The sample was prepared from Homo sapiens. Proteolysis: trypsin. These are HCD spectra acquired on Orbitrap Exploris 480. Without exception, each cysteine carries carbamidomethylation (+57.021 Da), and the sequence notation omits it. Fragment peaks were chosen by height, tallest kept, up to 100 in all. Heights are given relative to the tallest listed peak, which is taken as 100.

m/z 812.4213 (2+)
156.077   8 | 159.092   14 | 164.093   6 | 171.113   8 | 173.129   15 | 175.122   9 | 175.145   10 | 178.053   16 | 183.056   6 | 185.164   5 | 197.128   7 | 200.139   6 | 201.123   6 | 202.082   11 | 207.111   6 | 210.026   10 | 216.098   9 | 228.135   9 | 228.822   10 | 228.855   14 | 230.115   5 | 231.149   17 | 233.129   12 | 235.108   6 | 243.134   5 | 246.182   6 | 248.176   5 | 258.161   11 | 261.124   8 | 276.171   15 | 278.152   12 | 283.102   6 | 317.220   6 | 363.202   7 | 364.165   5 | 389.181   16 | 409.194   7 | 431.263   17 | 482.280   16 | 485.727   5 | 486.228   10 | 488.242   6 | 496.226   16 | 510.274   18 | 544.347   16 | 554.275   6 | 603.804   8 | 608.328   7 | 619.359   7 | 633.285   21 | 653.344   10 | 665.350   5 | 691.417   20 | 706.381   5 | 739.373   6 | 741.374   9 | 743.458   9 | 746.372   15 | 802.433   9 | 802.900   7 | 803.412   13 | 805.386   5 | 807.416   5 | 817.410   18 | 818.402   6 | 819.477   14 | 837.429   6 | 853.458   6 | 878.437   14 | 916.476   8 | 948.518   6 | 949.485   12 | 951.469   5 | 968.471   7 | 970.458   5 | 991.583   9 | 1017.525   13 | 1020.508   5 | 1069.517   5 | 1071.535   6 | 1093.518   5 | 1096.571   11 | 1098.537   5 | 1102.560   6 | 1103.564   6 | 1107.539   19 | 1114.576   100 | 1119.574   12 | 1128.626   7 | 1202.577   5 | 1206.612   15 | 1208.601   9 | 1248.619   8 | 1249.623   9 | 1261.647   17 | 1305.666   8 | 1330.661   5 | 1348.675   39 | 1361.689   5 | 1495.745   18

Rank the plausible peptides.
KFSFPTVALHSMMK
Est. probability: 99%

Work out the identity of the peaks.
1114.58 [y10], 1348.68 [y12], 633.29 [y5], 510.27 [b4], 1495.75 [y13], 817.41 [y7], 1261.65 [y11], 496.23 [y4], 482.28 [a4], 276.17 [b2], 746.37 [y6], 1017.53 [y9], 803.41 [precursor-H2O 2+], 278.15 [y2], 1096.57 [y10-H2O], 258.16 [b2-H2O], 261.12 [y2-NH3], 916.48 [y8], 619.36 [internal-PTVALH], 363.20 [b3], 608.33 [b11 2+], 409.19 [y3], 1128.63 [b10], 739.37 [b13 2+], 248.18 [a2], 1330.66 [y12-H2O]